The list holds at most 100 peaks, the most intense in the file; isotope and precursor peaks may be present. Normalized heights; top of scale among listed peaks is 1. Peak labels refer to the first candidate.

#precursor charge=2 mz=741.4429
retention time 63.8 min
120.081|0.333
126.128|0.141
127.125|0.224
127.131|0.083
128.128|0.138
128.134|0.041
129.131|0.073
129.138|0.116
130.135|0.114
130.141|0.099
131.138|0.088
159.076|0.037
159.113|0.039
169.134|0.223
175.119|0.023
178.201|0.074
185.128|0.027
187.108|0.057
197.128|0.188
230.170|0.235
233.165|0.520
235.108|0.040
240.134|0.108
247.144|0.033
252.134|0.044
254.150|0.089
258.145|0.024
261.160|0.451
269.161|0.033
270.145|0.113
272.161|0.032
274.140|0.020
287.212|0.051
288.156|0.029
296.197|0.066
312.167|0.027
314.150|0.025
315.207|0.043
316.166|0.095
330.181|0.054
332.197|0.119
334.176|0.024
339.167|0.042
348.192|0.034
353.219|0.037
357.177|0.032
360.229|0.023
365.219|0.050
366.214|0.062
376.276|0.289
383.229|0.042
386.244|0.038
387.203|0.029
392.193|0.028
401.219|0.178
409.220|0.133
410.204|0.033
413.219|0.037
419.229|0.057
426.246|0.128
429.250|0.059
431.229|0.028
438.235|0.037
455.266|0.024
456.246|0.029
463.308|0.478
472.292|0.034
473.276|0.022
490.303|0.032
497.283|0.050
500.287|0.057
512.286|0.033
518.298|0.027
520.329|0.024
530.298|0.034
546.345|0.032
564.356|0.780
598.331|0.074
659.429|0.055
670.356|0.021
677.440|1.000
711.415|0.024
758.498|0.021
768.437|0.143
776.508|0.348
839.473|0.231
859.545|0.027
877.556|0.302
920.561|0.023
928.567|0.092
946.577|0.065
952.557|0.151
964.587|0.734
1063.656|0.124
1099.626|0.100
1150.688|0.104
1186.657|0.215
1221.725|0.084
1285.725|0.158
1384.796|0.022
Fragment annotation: 376.276 y1 +K[+229.1629], 463.308 y2 +S, 564.356 y3 +T, 677.440 y4 +L, 776.508 y5 +V, 877.556 y6 +T, 964.587 y7 +S, 1063.656 y8 +V, 1150.688 y9 +S, 1221.725 y10 +A, 261.160 b2 +FL, 332.197 b3 +A, 419.229 b4 +S, 518.298 b5 +V, 546.345 y3-H2O, 659.429 y4-H2O, 758.498 y5-H2O, 859.545 y6-H2O, 946.577 y7-H2O, 401.219 b4-H2O, 500.287 b5-H2O, 233.165 a2, 490.303 a5, 159.076 AS internal, 159.113 SV-CO internal, 185.128 LA internal, 187.108 SV internal, 240.134 ASV-H2O internal, 254.150 LAS-H2O internal, 258.145 ASV internal, 270.145 VST-H2O internal, 272.161 LAS internal, 274.140 SVS internal, 288.156 VST internal, 120.081 Imm-F, 230.170 intact tag, 126.128 tag reporter, 127.125 tag reporter, 127.131 tag reporter, 128.128 tag reporter, 128.134 tag reporter, 129.131 tag reporter, 129.138 tag reporter, 130.135 tag reporter, 130.141 tag reporter, 131.138 tag reporter
Possible identities:
- FLASVSTVLTSK[+229.1629]	0.50
- FIASVSTVLTSK[+229.1629]	0.50

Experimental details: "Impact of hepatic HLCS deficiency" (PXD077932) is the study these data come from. Sample organism: Mus musculus. Sample conditions: run type: fraction series; material: liver; genotype: Hlcs floxed; time: 24 h fasted; tmt mix: eGFP-injected control and iCre-injected Hlcs liver knockout; fraction: 12. The peptides come from proteins digested with trypsin. Fragmentation: HCD; instrument: Orbitrap Fusion Lumos.